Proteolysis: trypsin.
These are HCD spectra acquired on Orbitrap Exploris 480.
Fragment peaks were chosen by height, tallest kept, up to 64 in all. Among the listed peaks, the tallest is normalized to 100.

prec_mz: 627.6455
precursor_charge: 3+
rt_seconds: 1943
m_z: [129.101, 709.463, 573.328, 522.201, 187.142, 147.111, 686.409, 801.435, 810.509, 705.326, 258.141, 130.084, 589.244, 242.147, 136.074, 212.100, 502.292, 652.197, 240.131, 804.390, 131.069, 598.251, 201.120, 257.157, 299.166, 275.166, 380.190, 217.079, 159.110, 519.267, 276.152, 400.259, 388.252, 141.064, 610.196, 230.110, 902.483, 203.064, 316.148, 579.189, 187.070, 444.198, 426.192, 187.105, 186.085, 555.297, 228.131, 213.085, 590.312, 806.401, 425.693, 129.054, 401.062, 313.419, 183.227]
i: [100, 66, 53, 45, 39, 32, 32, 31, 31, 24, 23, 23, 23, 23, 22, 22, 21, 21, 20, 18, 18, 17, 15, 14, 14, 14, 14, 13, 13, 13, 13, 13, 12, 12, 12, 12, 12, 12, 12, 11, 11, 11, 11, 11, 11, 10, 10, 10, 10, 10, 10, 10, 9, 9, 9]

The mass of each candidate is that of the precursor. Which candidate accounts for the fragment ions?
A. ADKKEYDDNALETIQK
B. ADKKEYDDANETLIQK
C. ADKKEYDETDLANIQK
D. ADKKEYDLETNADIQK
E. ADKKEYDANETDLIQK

Which one? C, ADKKEYDETDLANIQK. Compare the matched b and y ions: 5 for A, 5 for B, 11 for C, 5 for D and 5 for E.

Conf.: 99%
Peak labels: y1+ at 147.111 | y2+ at 275.166 | y3+ at 388.252 | y4+ at 502.292 | y5+ at 573.328 | y6+ at 686.409 | y7+ at 801.435 | y8+ at 902.483 | b2+ at 187.070 | b7++ at 425.693 | b10++ at 598.251 | y1-H2O+ at 129.101 | y1-NH3+ at 130.084 | y2-H2O+ at 257.157 | y2-NH3+ at 258.141 | b10-H2O++ at 589.244 | internal LAN at 299.166 | imm Y at 136.074